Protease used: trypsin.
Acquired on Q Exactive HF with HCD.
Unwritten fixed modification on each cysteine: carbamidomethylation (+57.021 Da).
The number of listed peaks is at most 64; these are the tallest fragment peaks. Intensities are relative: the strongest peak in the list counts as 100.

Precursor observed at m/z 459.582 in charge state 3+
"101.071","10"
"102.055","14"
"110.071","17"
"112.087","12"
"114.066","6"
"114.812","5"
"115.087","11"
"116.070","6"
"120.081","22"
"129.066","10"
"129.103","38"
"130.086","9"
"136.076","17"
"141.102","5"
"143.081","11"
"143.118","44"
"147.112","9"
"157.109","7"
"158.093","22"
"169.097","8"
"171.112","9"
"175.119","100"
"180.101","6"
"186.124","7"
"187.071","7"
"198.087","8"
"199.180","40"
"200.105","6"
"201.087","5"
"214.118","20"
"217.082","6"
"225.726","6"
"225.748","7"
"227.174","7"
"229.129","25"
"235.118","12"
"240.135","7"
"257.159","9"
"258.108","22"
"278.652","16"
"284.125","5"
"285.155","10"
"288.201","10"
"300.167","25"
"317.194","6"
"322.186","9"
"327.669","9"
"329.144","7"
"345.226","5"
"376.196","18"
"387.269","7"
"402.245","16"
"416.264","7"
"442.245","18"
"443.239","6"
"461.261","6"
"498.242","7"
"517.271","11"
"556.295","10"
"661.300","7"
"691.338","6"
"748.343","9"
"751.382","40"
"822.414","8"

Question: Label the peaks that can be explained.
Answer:
175.12 y1
345.23 y3
402.25 y4
517.27 y5
327.67 y6 2+
751.38 y7
376.20 y7 2+
822.41 y8
227.17 b2
157.11 y1-H2O
158.09 y1-NH3
257.16 y2-NH3
199.18 a2
240.14 internal-AAP
258.11 internal-AGE
329.14 internal-AGEA
102.06 E immonium
110.07 H immonium
112.09 R-NH3 immonium

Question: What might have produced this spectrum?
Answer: LIAGEAAPHDGAVR (confident)

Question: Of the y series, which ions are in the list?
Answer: y1, y3, y4, y5, y6, y7 and y8.

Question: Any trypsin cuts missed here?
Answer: Count: 0.